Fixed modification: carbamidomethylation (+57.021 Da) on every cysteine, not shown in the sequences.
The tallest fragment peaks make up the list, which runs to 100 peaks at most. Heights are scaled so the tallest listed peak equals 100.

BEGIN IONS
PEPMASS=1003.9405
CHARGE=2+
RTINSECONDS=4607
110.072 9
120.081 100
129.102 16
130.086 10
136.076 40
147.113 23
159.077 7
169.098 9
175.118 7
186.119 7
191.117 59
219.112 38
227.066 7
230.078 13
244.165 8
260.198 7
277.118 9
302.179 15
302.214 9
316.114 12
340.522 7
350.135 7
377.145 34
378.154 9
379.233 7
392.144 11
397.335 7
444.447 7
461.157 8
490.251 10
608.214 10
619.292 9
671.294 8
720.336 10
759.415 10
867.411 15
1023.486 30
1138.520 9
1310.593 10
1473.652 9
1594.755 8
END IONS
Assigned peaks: 147.113 y1+; 260.198 y2+; 490.251 y4+; 619.292 y5+; 720.336 y6+; 867.411 y7+; 1023.486 y9+; 1138.520 y10+; 1310.593 y12+; 1473.652 y13+; 219.112 b2+; 129.102 y1-H2O+; 130.086 y1-NH3+; 191.117 a2+; 277.118 internal FE; 316.114 internal EDA; 350.135 internal DAY; 392.144 internal FED; 120.081 imm(F); 136.076 imm(Y)
Best match: AFEDAYTAN(+0.98)GVFTEDDLK (confidence 0.99)
Chemical formula: C89H127N19O34
Precursor mass error: -6.4 ppm
Bond coverage: 11 of 17
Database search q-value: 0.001
Protein's organism: Phaeodactylum tricornutum

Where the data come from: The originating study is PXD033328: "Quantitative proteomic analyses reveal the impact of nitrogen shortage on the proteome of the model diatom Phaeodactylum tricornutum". Sample: Phaeodactylum tricornutum. 20 µg protein stacked in NuPAGE gel, in-gel trypsin digestion, tip-based strong cation exchange into 4 fractions, C18 desalting; nanoLC (Reprosil C18, 140 min gradient) on Q Exactive HF, data-dependent MS/MS. Sample details: strain: Pt1 CCMP2561; material: cells; time: 7 days. For digestion, trypsin was used. Tandem mass spectra were obtained on Q Exactive HF by means of HCD fragmentation.